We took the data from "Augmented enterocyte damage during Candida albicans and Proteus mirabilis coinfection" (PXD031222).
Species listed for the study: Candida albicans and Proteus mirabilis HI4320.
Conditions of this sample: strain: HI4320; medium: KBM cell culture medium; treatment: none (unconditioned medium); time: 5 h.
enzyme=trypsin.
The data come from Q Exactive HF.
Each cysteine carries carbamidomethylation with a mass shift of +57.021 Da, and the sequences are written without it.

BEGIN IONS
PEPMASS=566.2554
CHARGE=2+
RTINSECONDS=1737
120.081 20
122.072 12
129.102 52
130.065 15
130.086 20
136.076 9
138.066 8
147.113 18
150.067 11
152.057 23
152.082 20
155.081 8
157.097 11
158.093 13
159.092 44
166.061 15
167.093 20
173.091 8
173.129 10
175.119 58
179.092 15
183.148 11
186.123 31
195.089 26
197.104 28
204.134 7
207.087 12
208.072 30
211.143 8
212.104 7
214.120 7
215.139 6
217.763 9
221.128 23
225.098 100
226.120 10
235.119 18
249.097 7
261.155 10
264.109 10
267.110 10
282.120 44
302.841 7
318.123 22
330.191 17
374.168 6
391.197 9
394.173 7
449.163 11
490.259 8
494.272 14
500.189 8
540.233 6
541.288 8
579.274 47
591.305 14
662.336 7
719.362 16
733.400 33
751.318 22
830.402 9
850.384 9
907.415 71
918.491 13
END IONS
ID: SHGVGDLMCR
Conf.: confident, 99%
Competing matches: none found
Modifications: only the fixed ones; Backbone bonds with an ion: 5 of 9; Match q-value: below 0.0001
Fragment matches: y1-NH3 = 158.093 | y1 = 175.119 | a2 = 197.104 | b2-H2O = 207.087 | int. GVG = 214.120 | b2 = 225.098 | b3-H2O = 264.109 | b3 = 282.120 | y2-NH3 = 318.123 | y3-NH3 = 449.163 | y4 = 579.274 | y6 = 751.318 | y7 = 850.384 | y8 = 907.415